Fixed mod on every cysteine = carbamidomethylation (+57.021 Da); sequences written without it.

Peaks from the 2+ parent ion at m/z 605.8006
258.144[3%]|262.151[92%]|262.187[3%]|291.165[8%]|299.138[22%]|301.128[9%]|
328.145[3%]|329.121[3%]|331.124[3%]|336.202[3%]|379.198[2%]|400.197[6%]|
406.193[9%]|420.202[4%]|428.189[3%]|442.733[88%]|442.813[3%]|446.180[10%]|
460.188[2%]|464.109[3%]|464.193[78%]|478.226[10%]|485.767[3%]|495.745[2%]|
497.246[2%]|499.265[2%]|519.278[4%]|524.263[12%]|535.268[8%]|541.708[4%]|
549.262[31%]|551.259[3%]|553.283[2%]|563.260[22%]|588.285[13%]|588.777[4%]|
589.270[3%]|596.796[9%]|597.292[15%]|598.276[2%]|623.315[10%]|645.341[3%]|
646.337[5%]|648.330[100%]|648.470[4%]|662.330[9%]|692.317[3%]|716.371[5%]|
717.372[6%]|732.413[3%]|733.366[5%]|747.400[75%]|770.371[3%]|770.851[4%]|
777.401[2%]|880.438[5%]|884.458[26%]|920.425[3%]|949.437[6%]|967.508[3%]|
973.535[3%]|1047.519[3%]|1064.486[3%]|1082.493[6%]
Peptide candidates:
  YYHVVATDSR [0.90]
Mods: none
Elemental formula: C54H79N15O17
Monoisotopic mass: 1209.5778 Da
Precursor error: +7.3 ppm
Share of listed intensity explained: 78%
Bond coverage: 7 of 9
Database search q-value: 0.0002
From protein: Small ribosomal subunit protein bS16 (rpsP, Q1D6I5)
Taxon: Myxococcus xanthus
Measured neutral mass: 1209.587 Da
Specificity: one end was not made by the enzyme
What each peak is:
y2: 262.15
a2: 299.14
int(YH): 301.13
int(HVV): 336.20
int(YHV): 400.20
y8^2+: 442.73
b3-H2O: 446.18
b3: 464.19
y4: 478.23
int(YHVV): 499.27
y9^2+: 524.26
a4: 535.27
y5: 549.26
b4: 563.26
prec-H2O^2+: 596.80
y6: 648.33
b5: 662.33
b6: 733.37
y7: 747.40
y8: 884.46
b8: 949.44
y9: 1047.52

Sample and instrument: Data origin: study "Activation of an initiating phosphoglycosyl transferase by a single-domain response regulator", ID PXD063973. Sample source (organism): Myxococcus xanthus DK 1622. Cells grown exponentially in 1% CTT broth; whole-cell SLS lysis, trypsin digest and DIA, or biotin labelling, streptavidin pull-down and on-bead digest with DDA; nanoLC C18, Orbitrap Exploris 480, HCD. enzyme=trypsin. The fragmentation method was HCD, and the measurements were made on Orbitrap Exploris 480.